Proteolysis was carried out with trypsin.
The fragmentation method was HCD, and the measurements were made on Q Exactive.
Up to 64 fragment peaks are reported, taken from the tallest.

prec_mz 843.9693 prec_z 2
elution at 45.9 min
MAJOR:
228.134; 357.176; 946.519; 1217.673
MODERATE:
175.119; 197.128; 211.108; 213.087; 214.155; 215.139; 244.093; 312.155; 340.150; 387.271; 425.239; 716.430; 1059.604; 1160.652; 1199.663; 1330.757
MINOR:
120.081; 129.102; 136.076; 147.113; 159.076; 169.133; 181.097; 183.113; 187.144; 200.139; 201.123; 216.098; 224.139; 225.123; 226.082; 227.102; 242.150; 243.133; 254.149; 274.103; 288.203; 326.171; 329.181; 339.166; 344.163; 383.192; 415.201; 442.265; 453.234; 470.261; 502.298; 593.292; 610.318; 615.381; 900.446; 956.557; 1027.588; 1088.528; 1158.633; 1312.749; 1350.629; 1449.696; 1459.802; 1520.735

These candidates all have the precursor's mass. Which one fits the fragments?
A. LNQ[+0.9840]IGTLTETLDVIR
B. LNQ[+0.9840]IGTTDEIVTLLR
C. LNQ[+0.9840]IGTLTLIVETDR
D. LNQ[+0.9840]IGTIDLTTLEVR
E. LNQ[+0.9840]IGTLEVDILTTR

Choice A (LNQ[+0.9840]IGTLTETLDVIR). For the b and y ions, the match counts are 15 for A, 10 for B, 10 for C, 10 for D and 10 for E.

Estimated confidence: 99%
Labelled peaks: 159.076 = int GT; 175.119 = y1+; 187.144 = int TL-CO; 197.128 = int TL-H2O; 200.139 = a2+; 211.108 = b2-NH3+; 215.139 = int TL; 216.098 = int NQ[+0.9840]-CO; 228.134 = b2+; 243.133 = int Q[+0.9840]I; 244.093 = int NQ[+0.9840]; 288.203 = y2+; 329.181 = a3+; 339.166 = b3-H2O+; 340.150 = b3-NH3+; 357.176 = b3+; 387.271 = y3+; 442.265 = a4+; 453.234 = b4-NH3+; 470.261 = b4+; 502.298 = y4+; 610.318 = b6-H2O+; 615.381 = y5+; 716.430 = y6+; 946.519 = y8+; 1059.604 = y9+; 1160.652 = y10+; 1199.663 = y11-H2O+; 1217.673 = y11+; 1312.749 = y12-H2O+; 1330.757 = y12+; 1459.802 = y13+